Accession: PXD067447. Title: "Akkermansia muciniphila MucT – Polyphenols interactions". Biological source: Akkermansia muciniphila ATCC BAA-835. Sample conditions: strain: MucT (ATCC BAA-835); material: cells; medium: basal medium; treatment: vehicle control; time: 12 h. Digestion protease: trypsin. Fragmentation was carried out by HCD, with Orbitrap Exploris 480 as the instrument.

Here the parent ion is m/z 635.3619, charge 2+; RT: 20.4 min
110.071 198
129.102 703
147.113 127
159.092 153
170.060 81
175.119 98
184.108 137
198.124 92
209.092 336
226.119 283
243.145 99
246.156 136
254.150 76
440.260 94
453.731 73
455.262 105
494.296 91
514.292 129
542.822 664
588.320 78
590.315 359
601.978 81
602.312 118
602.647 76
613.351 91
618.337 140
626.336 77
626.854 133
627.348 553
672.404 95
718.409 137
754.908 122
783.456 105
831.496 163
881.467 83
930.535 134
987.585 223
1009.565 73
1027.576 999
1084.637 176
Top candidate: NKPFMLVVGHK
ID confidence: confident, 99%
Lower-ranked matches: none close
Mods: none
Chemical formula: C59H96N16O13S
Monoisotopic mass: 1268.7063 Da
Intensity explained: 37%
Bonds covered: 4 of 10
Species: Akkermansia muciniphila
Observed mass: 1268.709 Da
Order not shown by the fragments: N1-K2, P3-F4, M5-V7, V8-H10
Ion assignments:
immonium H	110.071
y1-H2O	129.102
y1	147.113
b2-NH3	226.119
b2	243.145
y4	440.260
y9++	514.292
internal PFMLV	588.320
y7	783.456
y9	1027.576
Probably mixed in: WPGVIKPGTTSK/2 at m/z 635.86, with y6 590.315, y7 718.409, y8 831.496, y10 987.585, y11 1084.637